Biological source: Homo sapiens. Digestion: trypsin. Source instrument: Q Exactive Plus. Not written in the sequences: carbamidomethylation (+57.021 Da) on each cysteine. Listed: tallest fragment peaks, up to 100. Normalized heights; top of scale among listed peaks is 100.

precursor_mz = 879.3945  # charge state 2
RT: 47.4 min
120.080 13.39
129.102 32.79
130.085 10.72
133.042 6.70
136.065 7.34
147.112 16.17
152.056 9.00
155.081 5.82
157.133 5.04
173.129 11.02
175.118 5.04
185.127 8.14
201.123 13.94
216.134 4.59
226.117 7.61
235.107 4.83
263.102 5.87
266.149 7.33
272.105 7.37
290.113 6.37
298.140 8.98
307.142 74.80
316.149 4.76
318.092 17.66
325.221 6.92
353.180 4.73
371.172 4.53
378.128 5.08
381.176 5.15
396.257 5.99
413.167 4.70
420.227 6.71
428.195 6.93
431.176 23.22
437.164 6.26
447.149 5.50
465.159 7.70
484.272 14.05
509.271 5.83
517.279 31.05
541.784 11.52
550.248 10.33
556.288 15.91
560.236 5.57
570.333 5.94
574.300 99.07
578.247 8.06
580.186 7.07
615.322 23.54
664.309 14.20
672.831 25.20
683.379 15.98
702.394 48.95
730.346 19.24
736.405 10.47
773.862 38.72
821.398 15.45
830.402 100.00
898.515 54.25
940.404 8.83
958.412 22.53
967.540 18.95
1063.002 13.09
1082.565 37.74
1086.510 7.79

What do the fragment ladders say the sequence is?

Charge 2+ and m/z 879.3945 put the neutral mass of the precursor at 1756.774 Da.

For the y series, read from the C-terminus and start from water plus a proton (19.018):
y1 147.112: +128.094 = K
y2 307.142: +160.030 = C(+57.02)
y3 420.227: +113.085 = L/I
y4 517.279: +97.052 = P
y5 574.300: +57.021 = G
y6 702.394: +128.094 = K
y8 898.515: +196.121 = maybe P + V; order not shown
Subtract the last y ion from the whole peptide (MH+): 859.27 = a stretch of undetermined residues

b-ion series, N-terminus onward, starting at 1.007 (a proton):
b2 201.123: +200.116 = maybe L/I + S, or T + V; order not shown
b3 316.149: +115.026 = D
b4 431.176: +115.027 = D
b5 578.247: +147.071 = F

b 578.247 plus y 898.515 differs from the neutral mass plus two protons by 282.03 = a stretch of undetermined residues

Putting the steps together: [200.116 Da]DDF[282.03 Da][196.121 Da]KGPLCK. This is not a full sequence. I and L are not distinguished.

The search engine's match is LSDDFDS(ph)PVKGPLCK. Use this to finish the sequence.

LS weighs 200.116, for the gap of 200.116.
DS(ph) weighs 282.025, for the gap of 282.03.
PV weighs 196.121, for the gap of 196.121.
Whole peptide: calculated 1756.774 Da, measured 1756.774.

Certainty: 0.99
Interpreted peaks:
m/z 120.080: immonium F
m/z 129.102: y1-H2O
m/z 130.085: y1-NH3
m/z 133.042: immonium C(cam)
m/z 147.112: y1
m/z 155.081: GP internal
m/z 173.129: a2
m/z 201.123: b2
m/z 235.107: DF-CO internal
m/z 263.102: DF internal
m/z 290.113: y2-NH3
m/z 298.140: b3-H2O
m/z 307.142: y2
m/z 316.149: b3
m/z 318.092: SDD internal
m/z 325.221: PVK internal
m/z 371.172: PLC internal
m/z 378.128: DDF internal
m/z 396.257: KGPL internal
m/z 413.167: b4-H2O
m/z 420.227: y3
m/z 428.195: GPLC internal
m/z 431.176: b4
m/z 465.159: SDDF internal
m/z 484.272: y9-H3PO4^2+
m/z 517.279: y4
m/z 541.784: y10-H3PO4^2+
m/z 550.248: a5
m/z 560.236: b5-H2O
m/z 574.300: y5
m/z 578.247: b5
m/z 615.322: y11-H3PO4^2+
m/z 664.309: y11^2+
m/z 672.831: y12-H3PO4^2+
m/z 702.394: y6
m/z 730.346: y13-H3PO4^2+
m/z 773.862: y14-H3PO4^2+
m/z 830.402: prec-H3PO4^2+
m/z 898.515: y8
m/z 958.412: b9-H3PO4
m/z 967.540: y9-H3PO4
m/z 1082.565: y10-H3PO4
m/z 1086.510: b10-H3PO4